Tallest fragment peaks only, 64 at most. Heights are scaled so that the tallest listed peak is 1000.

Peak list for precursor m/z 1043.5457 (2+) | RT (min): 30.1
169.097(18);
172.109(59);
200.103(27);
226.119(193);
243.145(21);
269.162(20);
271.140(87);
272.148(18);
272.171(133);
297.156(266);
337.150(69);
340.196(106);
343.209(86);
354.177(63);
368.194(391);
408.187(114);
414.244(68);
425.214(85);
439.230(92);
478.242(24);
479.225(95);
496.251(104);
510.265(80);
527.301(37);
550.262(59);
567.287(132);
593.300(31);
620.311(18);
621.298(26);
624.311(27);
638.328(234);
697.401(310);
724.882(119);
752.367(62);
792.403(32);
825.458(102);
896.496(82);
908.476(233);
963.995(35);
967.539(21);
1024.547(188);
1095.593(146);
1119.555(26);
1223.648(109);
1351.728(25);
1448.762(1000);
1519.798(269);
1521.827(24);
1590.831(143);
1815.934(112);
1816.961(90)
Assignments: 272.171: y2 | 343.209: y3 | 414.244: y4 | 697.401: y7 | 825.458: y8 | 896.496: y9 | 967.539: y10 | 1024.547: y11 | 1095.593: y12 | 1223.648: y13 | 1448.762: y15 | 724.882: y15^2+ | 1519.798: y16 | 1590.831: y17 | 1815.934: y20 | 908.476: y20^2+ | 271.140: b3 | 368.194: b4 | 425.214: b5 | 496.251: b6 | 567.287: b7 | 638.328: b8 | 1119.555: b13 | 963.995: y21-17^2+ | 408.187: b5-17 | 478.242: b6-18 | 479.225: b6-17 | 550.262: b7-17 | 620.311: b8-18 | 621.298: b8-17 | 243.145: a3 | 340.196: a4 | 169.097: int AP | 172.109: int AQ-28 | 200.103: int AQ | 226.119: int QP | 297.156: int AQP | 354.177: int PQQ
Potential peptides:
1. AAQPGAAAPQQAGAAQPSVAAPR (0.99)
Modifications: none
Formula: C88H144N30O29
Calculated monoisotopic mass: 2085.0715 Da
Mass error: +2.5 ppm
Backbone bonds with an ion: 16 of 22
From protein: RDD domain-containing protein (MXAN_1131, Q1DD82)

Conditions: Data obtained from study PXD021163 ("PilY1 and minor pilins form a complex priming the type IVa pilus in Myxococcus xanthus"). This sample is of Myxococcus xanthus DK 1622 origin. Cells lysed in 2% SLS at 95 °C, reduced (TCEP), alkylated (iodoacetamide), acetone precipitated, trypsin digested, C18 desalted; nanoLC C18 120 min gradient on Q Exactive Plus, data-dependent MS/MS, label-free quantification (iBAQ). Sample details: strain: DK1622 derivative. Proteolysis: trypsin.